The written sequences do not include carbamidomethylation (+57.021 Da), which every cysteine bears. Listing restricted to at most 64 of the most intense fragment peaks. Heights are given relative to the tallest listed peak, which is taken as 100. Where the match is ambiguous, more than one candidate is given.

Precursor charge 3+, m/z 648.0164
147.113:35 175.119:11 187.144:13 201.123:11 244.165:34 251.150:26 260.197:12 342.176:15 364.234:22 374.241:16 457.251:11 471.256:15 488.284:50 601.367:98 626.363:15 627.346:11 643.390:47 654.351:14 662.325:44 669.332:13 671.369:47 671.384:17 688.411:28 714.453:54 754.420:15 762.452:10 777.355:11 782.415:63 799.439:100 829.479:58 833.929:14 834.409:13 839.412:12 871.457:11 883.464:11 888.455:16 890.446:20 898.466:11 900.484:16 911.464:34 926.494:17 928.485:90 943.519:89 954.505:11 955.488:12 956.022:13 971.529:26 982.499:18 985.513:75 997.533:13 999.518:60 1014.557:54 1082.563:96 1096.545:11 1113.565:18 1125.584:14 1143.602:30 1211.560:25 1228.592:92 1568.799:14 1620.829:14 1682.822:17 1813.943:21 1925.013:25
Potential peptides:
* KGRDTLQEANDILNNLK | confident, 99%
Theoretical neutral mass: 1941.0280 Da
Error: -0.3 ppm
Share of listed intensity explained: 65%
Bond coverage: 13 of 16
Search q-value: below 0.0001
From protein: Laminin subunit gamma-1 (LAMC1, P11047)
Protein positions: 1355-1371
Measured neutral mass: 1941.027 Da
Assignments:
147.113,y1
260.197,y2
342.176,LNN internal
374.241,y3
457.251,b4
471.256,y4-NH3
488.284,y4
601.367,y5
643.390,a6
654.351,b6-NH3
671.384,b6
714.453,y6
782.415,b7-NH3
799.439,b7
829.479,y7
898.466,b16++
900.484,a8
911.464,b8-NH3
926.494,y8-NH3
928.485,b8
943.519,y8
971.529,a9
982.499,b9-NH3
997.533,y9-NH3
999.518,b9
1014.557,y9
1096.545,b10-NH3
1113.565,b10
1125.584,y10-H2O
1143.602,y10
1211.560,b11-NH3
1228.592,b11
1568.799,b14
1813.943,y16

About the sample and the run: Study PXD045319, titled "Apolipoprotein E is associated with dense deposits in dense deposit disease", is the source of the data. The biological material was derived from Homo sapiens. Conditions of this sample: material: laser-microdissected glomeruli (FFPE kidney biopsy); clinical group: C3 glomerulonephritis. Proteins were subjected to digestion with trypsin.